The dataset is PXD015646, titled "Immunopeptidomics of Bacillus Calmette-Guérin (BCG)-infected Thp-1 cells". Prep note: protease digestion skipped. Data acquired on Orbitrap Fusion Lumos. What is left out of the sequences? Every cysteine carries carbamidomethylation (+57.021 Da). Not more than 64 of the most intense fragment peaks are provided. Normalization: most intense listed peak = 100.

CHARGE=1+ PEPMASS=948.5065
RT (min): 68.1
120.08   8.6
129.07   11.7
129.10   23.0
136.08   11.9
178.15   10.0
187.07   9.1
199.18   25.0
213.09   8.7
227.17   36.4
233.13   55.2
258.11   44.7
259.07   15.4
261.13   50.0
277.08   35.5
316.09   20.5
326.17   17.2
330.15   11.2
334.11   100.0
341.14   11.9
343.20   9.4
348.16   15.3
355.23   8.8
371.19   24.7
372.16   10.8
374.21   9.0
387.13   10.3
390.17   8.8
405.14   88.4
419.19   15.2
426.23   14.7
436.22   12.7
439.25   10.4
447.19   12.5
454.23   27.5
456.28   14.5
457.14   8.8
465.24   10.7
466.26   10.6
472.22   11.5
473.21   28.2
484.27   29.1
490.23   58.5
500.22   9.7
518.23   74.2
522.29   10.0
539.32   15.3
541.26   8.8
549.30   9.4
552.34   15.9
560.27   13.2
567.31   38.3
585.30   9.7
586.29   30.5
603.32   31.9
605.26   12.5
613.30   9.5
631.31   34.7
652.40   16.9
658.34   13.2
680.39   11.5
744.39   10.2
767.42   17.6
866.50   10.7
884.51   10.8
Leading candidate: ILAGEM[+15.9949]LSV (fairly high)
Modified residues: oxidation on M6 | Molecular formula: C41H73N9O14S | Theoretical neutral mass: 947.4998 Da | Precursor error: -0.6 ppm | Matched intensity: 23% | Bonds covered: 5 of 8 | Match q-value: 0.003 | Protein: T-complex protein 1 subunit gamma (CCT3, P49368) | Location: 100-108 | Order not shown by the fragments: A3-G4, S8-V9
Matched peaks:
ion	m/z
a2	199.18
b2	227.17
b4	355.23
a5	456.28
y4	465.24
b5-H2O	466.26
b5	484.27
b6-CH4SO	567.31
a6	603.32
b6-H2O	613.30
b6	631.31
y7-CH4SO	658.34
b7-CH4SO	680.39
b7	744.39
b8-CH4SO	767.42
precursor-CH4SO	884.51